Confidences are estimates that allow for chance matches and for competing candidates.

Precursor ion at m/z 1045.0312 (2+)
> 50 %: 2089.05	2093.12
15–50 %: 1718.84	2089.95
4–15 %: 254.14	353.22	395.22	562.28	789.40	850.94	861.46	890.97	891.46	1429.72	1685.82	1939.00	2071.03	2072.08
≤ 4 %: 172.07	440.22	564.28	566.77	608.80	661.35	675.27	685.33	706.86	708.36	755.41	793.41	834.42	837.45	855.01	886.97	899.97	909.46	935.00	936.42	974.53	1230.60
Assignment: ALSVPC[Carbamidomethyl]SDSKAIAQVGTISAN (0.90)
PTMs: carbamidomethylation on C6
Monoisotopic mass: 2088.0521 Da
Intensity explained: 44%
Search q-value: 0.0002
Protein: Chaperonin GroEL (groEL, P0A6F7)
Protein's organism: Escherichia coli
Specificity: one end was not made by the enzyme
Stretches of unproven order: A1-S3, P5-A13, G16-I18, S19-N21
Ion assignments: 562.28 -> y6, 661.35 -> y7 +V, 789.40 -> y8 +Q, 1718.84 -> y17, 909.46 -> y18^2 +V, 899.97 -> b18^2, 353.22 -> b4-H2O, 834.42 -> b17-H2O^2, 890.97 -> b18-H2O^2, 891.46 -> b18-NH3^2, 1939.00 -> b20-H2O, 2089.05 -> precursor, 675.27 -> int PC[Carbamidomethyl]SDSK

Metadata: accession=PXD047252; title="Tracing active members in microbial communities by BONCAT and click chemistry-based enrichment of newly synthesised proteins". Organisms in this study: Saccharomyces cerevisiae and Escherichia coli str. K-12 substr. W3110. Recorded for this sample: extract: newly synthesised protein eluate (amino acid-blocked streptavidin beads). Proteolysis was carried out with trypsin. Measurements were performed with Bruker Daltonics timsTOF series as the instrument.